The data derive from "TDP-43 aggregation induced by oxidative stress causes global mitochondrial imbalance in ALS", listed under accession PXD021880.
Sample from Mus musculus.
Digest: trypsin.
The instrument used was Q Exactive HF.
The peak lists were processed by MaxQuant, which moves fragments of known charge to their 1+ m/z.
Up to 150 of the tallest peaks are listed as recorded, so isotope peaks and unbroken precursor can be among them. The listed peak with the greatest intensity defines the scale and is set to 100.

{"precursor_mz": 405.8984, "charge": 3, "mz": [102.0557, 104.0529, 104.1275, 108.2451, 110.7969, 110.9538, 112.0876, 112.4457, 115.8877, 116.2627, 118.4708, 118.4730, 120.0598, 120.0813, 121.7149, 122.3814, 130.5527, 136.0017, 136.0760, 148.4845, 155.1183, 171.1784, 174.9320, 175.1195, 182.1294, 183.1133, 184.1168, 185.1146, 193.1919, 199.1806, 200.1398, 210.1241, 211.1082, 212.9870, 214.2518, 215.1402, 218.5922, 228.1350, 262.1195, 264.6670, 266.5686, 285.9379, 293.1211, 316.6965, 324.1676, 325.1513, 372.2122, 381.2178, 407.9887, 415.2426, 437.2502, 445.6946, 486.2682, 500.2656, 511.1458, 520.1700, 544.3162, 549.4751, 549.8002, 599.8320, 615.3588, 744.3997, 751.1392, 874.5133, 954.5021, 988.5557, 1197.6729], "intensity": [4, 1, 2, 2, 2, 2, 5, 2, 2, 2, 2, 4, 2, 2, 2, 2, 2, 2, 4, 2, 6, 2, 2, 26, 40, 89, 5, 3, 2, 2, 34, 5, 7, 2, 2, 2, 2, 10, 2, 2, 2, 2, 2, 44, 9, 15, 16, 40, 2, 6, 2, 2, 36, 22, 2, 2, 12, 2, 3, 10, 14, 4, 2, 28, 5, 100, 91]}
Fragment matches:
- 102.06: E immonium
- 112.09: R-NH3 immonium
- 175.12: y1+
- 200.14: a2+
- 210.12: b2-H2O+
- 211.11: b2-NH3+
- 215.14: LT internal
- 228.14: b2+
- 264.67: y4-NH3++
- 316.70: y5++
- 324.17: b3-H2O+
- 325.15: b3-NH3+
- 372.21: y6-H2O++
- 381.22: y6++
- 415.24: y3-NH3+
- 437.25: b4-H2O+
- 486.27: y8-NH3++
- 544.32: y9++
- 615.36: y5-NH3+
- 744.40: y6-NH3+
- 874.51: y7+
- 988.56: y8+
Suggested sequence: QVNLESLTRR
Confidence: secure, 99%
Formula: C50H90N18O17
Intensity explained: 55%
Bond coverage: 6 of 9
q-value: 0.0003
Stretches of unproven order: S6-R9